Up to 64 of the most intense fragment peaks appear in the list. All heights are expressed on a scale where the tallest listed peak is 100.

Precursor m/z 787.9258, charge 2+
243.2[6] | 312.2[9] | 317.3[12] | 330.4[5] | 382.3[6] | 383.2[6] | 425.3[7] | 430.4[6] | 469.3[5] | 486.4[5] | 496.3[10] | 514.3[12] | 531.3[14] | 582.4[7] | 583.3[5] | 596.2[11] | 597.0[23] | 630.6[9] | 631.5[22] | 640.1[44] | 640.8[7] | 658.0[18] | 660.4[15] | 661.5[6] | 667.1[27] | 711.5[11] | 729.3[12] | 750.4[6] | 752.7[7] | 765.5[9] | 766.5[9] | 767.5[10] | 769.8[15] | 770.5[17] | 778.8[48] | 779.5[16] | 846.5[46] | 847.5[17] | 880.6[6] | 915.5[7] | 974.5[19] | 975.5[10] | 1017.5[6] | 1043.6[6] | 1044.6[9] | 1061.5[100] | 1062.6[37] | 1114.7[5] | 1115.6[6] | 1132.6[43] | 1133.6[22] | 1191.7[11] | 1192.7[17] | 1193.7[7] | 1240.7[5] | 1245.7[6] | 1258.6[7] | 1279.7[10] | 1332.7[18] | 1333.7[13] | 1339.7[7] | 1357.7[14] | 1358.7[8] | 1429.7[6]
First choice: LESLASQWETLVAK
Certainty: high, 99%
Calculated mass: 1573.8352 Da | Bond coverage: 11 of 13 | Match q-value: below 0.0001 | Neutral mass: 1573.837 Da | Residues the ladder does not order: L1-E2, A13-K14
What each peak is: 243.2 [b2]; 312.2 [b3-H2O]; 317.3 [y3]; 330.4 [b3]; 425.3 [b4-H2O]; 430.4 [y4]; 486.4 [a5]; 496.3 [b5-H2O]; 514.3 [b5]; 531.3 [y5]; 658.0 [y12-H2O(2+)]; 660.4 [y6]; 661.5 [y6 13C]; 667.1 [y12(2+)]; 729.3 [b7]; 778.8 [parent-H2O(2+)]; 846.5 [y7]; 847.5 [y7 13C]; 915.5 [b8]; 974.5 [y8]; 975.5 [y8 13C]; 1043.6 [y9-H2O]; 1044.6 [b9 or y9-NH3]; 1061.5 [y9]; 1062.6 [y9 13C]; 1114.7 [y10-H2O]; 1115.6 [y10-NH3]; 1132.6 [y10]; 1133.6 [y10 13C]; 1240.7 [b11-H2O]; 1245.7 [y11]; 1258.6 [b11]; 1332.7 [y12]; 1333.7 [y12 13C]; 1339.7 [b12-H2O]; 1357.7 [b12]; 1358.7 [b12 13C]

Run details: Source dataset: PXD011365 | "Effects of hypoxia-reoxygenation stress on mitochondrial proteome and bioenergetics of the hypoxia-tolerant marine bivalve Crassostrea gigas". Sampled organism(s): Magallana gigas. Conditions of this sample: material: gill mitochondria; extract: phosphoprotein-enriched mitochondrial proteins. Proteolytic enzyme: trypsin. Fragment masses are of low resolution, good to about 0.5 m/z.